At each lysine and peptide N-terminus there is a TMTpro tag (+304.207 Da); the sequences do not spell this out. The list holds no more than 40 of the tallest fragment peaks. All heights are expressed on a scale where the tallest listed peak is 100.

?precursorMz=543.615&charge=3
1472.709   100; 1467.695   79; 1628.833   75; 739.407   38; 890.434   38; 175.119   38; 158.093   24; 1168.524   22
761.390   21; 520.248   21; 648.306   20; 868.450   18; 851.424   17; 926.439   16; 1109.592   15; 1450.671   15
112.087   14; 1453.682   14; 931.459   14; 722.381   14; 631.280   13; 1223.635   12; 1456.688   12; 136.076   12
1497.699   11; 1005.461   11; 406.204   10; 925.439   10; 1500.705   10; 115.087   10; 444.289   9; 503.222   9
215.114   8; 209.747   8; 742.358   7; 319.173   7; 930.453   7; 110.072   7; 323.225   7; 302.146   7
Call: RYDELQNSSGR
Confidence: confident, 99%
Chemical formula: C61[13C]7H110N20[15N]2O24
Calculated monoisotopic mass: 1627.8239 Da
Share of listed intensity explained: 58%
Bonds covered: 9 of 10
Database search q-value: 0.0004
Protein's organism: Homo sapiens
Observed mass: 1627.823 Da
Order not shown by the fragments: S9-G10
Assignments:
y_1+ +R	175.119
y_3+ +SG	319.173
y_4+ +S	406.204
y_5+ +N	520.248
y_6+ +Q	648.306
y_7+ +L	761.390
y_8+ +E	890.434
y_9+ +D	1005.461
y_10+ +Y	1168.524
b_3+ +RYD	739.407
b_4+ +E	868.450
b_6+ +LQ	1109.592
b_7+ +N	1223.635
y_1-NH3+	158.093
y_2-NH3+	215.114
y_3-NH3+	302.146
y_5-NH3+	503.222
y_6-NH3+	631.280
b_3-NH3+	722.381
b_4-NH3+	851.424
precursor+	1628.833
imm. R-NH3	112.087
imm. Y	136.076

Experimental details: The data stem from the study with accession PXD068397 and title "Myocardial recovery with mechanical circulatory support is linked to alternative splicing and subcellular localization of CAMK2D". Sample from Homo sapiens. Cleaved with trypsin. Measured on Q Exactive HF-X. The software merged each recognised isotope cluster into one peak at charge 1.